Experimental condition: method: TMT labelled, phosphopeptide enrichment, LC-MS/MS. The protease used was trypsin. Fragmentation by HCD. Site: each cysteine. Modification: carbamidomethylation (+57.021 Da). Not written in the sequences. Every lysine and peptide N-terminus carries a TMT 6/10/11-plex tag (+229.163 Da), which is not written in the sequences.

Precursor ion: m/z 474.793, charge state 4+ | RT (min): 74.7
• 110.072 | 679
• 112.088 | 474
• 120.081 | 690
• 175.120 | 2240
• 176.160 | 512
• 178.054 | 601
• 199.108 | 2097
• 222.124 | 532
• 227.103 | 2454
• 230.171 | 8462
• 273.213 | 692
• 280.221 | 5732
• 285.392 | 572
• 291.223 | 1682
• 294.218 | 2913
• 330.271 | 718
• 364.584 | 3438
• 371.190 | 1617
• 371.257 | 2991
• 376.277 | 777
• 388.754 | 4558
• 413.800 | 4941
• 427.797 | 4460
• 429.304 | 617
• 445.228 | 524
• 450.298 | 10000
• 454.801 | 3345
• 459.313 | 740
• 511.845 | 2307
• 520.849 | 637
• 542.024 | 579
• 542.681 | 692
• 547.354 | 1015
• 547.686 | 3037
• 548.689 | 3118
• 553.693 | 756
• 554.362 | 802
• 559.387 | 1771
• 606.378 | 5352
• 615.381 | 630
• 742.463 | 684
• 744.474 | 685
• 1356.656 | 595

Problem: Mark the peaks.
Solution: imm R-NH3 at 112.088, imm F at 120.081, y1+ at 175.120, intact tag at 230.171, b1++ at 294.218, b3++ at 371.257, y4++ at 388.754, b4++ at 427.797, p-H3PO4++++ at 450.298, b6-H3PO4++ at 511.845, y9-H3PO4++ at 606.378

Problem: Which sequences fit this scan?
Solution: KPGIVS[Phospho]PFKR
Est. probability: 0.99
Other candidates: -

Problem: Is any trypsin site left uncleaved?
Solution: 1 altogether: after K9.

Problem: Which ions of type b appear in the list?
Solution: b1, b3 and b4.